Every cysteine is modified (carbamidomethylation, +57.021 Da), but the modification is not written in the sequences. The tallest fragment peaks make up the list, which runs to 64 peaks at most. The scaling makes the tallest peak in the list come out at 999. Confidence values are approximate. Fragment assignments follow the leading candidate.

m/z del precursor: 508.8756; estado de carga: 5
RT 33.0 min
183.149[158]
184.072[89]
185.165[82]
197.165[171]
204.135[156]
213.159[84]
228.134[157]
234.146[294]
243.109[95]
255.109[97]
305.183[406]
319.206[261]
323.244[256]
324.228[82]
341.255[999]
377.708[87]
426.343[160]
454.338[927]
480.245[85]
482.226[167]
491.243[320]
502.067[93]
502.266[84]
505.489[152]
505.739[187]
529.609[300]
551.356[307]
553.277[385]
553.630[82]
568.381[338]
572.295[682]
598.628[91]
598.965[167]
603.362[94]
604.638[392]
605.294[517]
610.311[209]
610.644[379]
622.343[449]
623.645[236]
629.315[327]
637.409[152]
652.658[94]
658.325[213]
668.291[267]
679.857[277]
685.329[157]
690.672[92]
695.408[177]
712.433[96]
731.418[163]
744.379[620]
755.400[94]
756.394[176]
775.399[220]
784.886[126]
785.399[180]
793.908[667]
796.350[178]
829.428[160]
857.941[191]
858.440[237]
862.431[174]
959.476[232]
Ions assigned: y2 234.146, y3 305.183, y5 491.243, y6 605.294, y8 775.399, y9 862.431, y10 959.476, y10^2 480.245, y12^2 622.343, y13^2 679.857, y14^2 744.379, y15^2 793.908, y15^3 529.609, y16^2 829.428, y17^2 857.941, y17^3 572.295, y18^3 610.311, y19^3 629.315, y20^3 658.325, b3 341.255, b4 454.338, b5 568.381, b7 712.433, y15-NH3^2 785.399, b3-H2O 323.244, b3-NH3 324.228, b5-NH3 551.356, b6-H2O 637.409, b6-H2O^2 319.206, b7-NH3 695.408, a4 426.343, internal LV-CO 185.165, internal LV 213.159, internal IN 228.134, internal NGA 243.109, y18^3+i 610.644, y17^2+i 858.440
Match: KLVINSGNGAVEDRKPSGLNGEASK (prob. 99%)
Formula: C106H182N34O38
Theoretical neutral mass: 2539.3354 Da
Explained intensity: 73%
Protein: CD44 antigen (CD44, P16070)
Species: Homo sapiens
Measured neutral mass: 2539.342 Da
Residues the ladder does not order: K1-V3, R14-K15, G18-L19, G21-E22, S24-K25

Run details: The sample was sourced from Homo sapiens. Sample conditions: strain: U2OS; extract: His10-SUMO-2 conjugate purification (denaturing). Digestion enzyme: trypsin. MS/MS fragmentation: HCD.